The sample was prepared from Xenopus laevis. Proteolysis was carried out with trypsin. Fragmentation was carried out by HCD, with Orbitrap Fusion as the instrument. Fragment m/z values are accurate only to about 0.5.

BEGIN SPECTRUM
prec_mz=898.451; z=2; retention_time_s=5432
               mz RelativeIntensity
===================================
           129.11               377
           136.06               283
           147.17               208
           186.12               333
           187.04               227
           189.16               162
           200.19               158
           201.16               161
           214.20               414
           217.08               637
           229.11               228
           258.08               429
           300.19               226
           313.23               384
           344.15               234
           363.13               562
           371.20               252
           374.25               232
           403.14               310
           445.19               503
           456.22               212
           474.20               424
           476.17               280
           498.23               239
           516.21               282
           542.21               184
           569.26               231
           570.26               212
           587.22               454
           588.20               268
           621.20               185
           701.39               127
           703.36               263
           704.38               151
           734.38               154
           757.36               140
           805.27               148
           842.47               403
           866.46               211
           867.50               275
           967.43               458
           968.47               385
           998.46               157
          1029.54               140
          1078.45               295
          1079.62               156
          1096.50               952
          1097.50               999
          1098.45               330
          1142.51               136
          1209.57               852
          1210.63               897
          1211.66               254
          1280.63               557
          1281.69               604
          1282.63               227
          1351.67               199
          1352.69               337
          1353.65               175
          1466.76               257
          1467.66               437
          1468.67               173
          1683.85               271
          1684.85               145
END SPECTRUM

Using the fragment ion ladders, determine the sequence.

The neutral mass calculated from the precursor m/z 898.451 and charge 2+ is 1794.887 Da.

For the y series, read from the C-terminus and start from water plus a proton (19.018):
y1 147.17: +128.15 = K/Q
y3 363.13: +215.96 = perhaps C + L/I, or D + T, or E + S (order unknown)
y4 476.17: +113.04 = L/I
y6 703.36: +227.19 = perhaps A + R, or K/Q + V, or L/I + N (order unknown)
y7 866.46: +163.10 = Y
y8 967.43: +100.97 = T
y9 1096.50: +129.07 = E
y10 1209.57: +113.07 = L/I
y11 1280.63: +71.06 = A
y12 1351.67: +71.04 = A
y13 1466.76: +115.09 = D
Interval from the last y ion to the full peptide (MH+): 329.13 = an unassigned stretch

b ladder from the N-terminus, baseline proton = 1.007:
b2 217.08: +216.07 = perhaps C + L/I, or D + T, or E + S (order unknown)
b4 445.19: +228.11 = perhaps D + L/I, or E + V, or M + P, or N + N (order unknown)
b5 516.21: +71.02 = A
b6 587.22: +71.01 = A

The complement of y 1466.76 lies 113.06 from b 217.08: L/I

Sequence with mass gaps: [216.07]LDAALETY[227.19]L[215.96](K/Q). Leu and Ile weigh the same, so both are written L.

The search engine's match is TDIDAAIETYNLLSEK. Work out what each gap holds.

TD weighs 216.075, for the gap of 216.07.
NL weighs 227.127, for the gap of 227.19.
SE weighs 216.075, for the gap of 215.96.
The peptide's calculated mass is 1794.889 Da.

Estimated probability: 99%
Marked peaks:
y9: 1096.50
y10: 1209.57
b2: 217.08
y3: 363.13
y11: 1280.63
b4: 445.19
y8: 967.43
b6: 587.22
y2-H2O: 258.08
y1-H2O: 129.11
y9-H2O: 1078.45
Imm-Y: 136.06
b5: 516.21
y4: 476.17
y6: 703.36
y13: 1466.76
b5-H2O: 498.23
b6-H2O: 569.26
y7: 866.46
y1: 147.17
y12: 1351.67
a2: 189.16
y9-H2O iso1: 1079.62
y6 iso1: 704.38